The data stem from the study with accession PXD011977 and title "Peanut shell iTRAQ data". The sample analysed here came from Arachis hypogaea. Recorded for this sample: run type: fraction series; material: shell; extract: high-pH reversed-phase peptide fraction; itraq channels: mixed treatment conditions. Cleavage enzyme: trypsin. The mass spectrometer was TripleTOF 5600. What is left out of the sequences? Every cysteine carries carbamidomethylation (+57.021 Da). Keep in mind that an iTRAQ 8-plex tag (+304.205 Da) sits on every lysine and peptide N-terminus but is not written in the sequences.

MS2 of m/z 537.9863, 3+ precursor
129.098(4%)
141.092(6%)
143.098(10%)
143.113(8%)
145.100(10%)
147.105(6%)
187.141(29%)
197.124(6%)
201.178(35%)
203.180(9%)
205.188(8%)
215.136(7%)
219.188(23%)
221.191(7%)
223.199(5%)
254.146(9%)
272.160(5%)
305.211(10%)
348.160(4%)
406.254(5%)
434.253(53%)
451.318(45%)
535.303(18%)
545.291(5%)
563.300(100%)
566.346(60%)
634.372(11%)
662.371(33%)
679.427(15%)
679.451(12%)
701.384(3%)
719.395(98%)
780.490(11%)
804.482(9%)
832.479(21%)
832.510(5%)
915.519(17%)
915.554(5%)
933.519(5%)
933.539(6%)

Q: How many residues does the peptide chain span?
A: Residues: 9.

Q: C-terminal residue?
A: K, that is, lysine.

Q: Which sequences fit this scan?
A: EEVGLTLDK 99%

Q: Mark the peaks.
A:
y1+: 451.318
y2+: 566.346
y3+: 679.427
y4+: 780.490
b1+: 434.253
b2+: 563.300
b3+: 662.371
b4+: 719.395
b5+: 832.479
b6+: 933.519
y6-NH3+: 933.539
b2-H2O+: 545.291
b4-H2O+: 701.384
b6-H2O+: 915.519
a1+: 406.254
a2+: 535.303
a3+: 634.372
a5+: 804.482
int(GLT): 272.160

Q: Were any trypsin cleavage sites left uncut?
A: None present.

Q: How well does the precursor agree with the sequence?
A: The computed m/z is 537.9853; the error is therefore +1.9 ppm.